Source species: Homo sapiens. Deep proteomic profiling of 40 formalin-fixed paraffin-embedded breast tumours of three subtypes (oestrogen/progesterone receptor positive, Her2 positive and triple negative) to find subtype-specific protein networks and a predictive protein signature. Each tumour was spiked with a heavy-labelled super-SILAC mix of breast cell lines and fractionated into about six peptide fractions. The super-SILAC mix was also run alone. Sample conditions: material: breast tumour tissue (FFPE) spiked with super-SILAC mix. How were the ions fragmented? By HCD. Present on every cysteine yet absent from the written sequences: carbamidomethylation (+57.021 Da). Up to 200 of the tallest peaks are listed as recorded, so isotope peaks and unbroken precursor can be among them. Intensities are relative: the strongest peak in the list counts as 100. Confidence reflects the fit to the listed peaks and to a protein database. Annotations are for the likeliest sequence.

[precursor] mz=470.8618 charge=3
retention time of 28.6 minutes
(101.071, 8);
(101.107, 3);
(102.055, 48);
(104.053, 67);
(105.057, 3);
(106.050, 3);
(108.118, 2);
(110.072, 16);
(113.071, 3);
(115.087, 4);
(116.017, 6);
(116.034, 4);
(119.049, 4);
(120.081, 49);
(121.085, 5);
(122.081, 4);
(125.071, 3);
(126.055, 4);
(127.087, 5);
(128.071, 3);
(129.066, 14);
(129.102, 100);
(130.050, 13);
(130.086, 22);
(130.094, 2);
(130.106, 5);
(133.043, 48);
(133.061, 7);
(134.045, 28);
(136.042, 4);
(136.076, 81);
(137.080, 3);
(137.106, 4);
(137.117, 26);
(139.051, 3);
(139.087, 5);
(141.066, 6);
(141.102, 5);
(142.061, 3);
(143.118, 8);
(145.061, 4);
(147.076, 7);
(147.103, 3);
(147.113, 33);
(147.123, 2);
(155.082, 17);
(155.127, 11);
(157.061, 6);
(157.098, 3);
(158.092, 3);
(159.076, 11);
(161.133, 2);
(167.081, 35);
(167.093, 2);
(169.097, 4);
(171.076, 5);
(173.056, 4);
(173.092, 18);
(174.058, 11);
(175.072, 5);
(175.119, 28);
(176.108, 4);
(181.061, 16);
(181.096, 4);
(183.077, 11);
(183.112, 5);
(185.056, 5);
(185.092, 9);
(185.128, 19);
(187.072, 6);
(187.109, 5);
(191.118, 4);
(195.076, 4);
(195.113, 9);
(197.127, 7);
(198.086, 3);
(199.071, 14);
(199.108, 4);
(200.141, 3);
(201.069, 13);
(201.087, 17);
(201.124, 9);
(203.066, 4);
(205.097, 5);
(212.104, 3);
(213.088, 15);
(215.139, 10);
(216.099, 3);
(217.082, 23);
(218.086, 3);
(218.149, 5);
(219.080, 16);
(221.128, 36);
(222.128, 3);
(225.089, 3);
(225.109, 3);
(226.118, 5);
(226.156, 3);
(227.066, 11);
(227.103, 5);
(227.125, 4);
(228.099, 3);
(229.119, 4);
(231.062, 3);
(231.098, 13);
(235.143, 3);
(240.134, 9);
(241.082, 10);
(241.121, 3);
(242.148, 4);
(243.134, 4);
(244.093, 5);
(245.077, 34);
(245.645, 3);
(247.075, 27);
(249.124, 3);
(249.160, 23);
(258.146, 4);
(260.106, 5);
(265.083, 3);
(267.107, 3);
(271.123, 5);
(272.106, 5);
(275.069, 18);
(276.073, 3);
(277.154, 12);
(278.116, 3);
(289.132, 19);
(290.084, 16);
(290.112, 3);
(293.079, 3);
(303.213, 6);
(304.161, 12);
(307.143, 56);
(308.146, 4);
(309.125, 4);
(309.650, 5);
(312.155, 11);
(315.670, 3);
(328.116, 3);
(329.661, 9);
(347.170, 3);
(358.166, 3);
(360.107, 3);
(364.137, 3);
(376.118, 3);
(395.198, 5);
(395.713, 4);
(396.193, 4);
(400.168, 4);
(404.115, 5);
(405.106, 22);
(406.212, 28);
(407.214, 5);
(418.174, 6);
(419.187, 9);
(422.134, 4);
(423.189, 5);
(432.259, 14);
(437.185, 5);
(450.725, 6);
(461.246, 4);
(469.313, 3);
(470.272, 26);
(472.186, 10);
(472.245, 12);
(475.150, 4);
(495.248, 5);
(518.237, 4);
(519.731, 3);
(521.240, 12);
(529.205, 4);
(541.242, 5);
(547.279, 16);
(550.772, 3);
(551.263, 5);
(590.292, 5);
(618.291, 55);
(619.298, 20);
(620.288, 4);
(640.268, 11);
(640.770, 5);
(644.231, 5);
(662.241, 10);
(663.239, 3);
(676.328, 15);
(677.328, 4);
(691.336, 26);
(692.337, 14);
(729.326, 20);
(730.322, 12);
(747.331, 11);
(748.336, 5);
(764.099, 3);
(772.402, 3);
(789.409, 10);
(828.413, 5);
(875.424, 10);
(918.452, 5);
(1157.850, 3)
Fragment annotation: 147.113 -> y1; 307.143 -> y2; 406.212 -> y3; 521.240 -> y4; 618.291 -> y5; 309.650 -> y5++; 747.331 -> y6; 875.424 -> y7; 518.237 -> y8++; 640.268 -> y10++; 247.075 -> b2; 376.118 -> b3; 129.102 -> y1-H2O; 130.086 -> y1-NH3; 289.132 -> y2-H2O; 729.326 -> y6-H2O; 219.080 -> a2; 312.155 -> int PDV; 400.168 -> int ECK-H2O; 405.106 -> int DEC; 418.174 -> int ECK; 472.186 -> int PDVC; 101.107 -> imm. K; 102.055 -> imm. E; 104.053 -> imm. M; 133.043 -> imm. C(cam); 105.057 -> imm. M iso1; 308.146 -> y2 iso1; 407.214 -> y3 iso1; 619.298 -> y5 iso1; 640.770 -> y10++ iso1; 748.336 -> y6 iso1
Likeliest peptide: MDECKEPDVCK
Certainty: very high
Runners-up: -
Mods: only the fixed ones
Chemical formula: C55H91N15O22S3
Calculated monoisotopic mass: 1409.5625 Da
Precursor mass error: +0.7 ppm
Bond coverage: 10 of 10
Protein: Fibrillin-1 (FBN1, P35555)
Residues: 2128-2138
Organism: Homo sapiens
Neutral mass: 1409.564 Da
Stretches of unproven order: none